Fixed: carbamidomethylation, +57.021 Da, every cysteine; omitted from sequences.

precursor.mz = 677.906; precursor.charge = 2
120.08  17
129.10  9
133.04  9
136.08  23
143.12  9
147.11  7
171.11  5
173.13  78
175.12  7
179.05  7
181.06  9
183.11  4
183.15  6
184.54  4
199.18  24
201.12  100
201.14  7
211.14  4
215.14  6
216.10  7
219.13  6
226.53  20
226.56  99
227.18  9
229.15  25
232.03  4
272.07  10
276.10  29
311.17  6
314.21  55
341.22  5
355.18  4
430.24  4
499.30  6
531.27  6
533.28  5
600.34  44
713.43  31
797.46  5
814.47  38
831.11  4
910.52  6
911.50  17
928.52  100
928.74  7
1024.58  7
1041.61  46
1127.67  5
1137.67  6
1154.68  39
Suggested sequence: TVLINTITNRPL
Conf.: very high
Modifications: none; Chemical formula: C60H107N17O18; Matched intensity: 67%; Bond coverage: 8 of 11; Protein: Maltose/maltodextrin transport system permease protein (CBS1_02380, A0ABX5QQJ9); Species: Fervidobacterium changbaicum; Termini: one end was not made by the enzyme; Residues whose order the peaks leave open: T1-V2, N9-R10, P11-L12
Peak labels: y8+ at 928.52, b2+ at 201.12, a2+ at 173.13, b3+ at 314.21, y9+ at 1041.61, y5+ at 600.34, y10+ at 1154.68, y7+ at 814.47, y6+ at 713.43, y2+ at 229.15, internal-LI-CO at 199.18, y8-NH3+ at 911.50, internal-LI at 227.18, internal-NT at 216.10, y9-NH3+ at 1024.58, y8-H2O+ at 910.52, y4+ at 499.30, internal-TI at 215.14, y10-NH3+ at 1137.67, internal-LIN at 341.22, y7-NH3+ at 797.46, y2-H2O+ at 211.14, b2-H2O+ at 183.11

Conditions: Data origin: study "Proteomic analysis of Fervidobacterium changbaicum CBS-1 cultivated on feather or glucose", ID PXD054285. Sample source (organism): Fervidobacterium changbaicum. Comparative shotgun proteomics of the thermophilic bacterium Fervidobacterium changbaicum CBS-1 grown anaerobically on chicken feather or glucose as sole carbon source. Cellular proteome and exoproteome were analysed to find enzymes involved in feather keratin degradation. Bead-beating protein extraction, short SDS-PAGE migration, single band excision, cysteine alkylation, trypsin digestion; Exploris 480 data-dependent acquisition, label-free spectral counting. Sample conditions: strain: CBS-1; genome: CP026721. Proteins were cut into peptides with trypsin. Spectrometer: Orbitrap Exploris 480.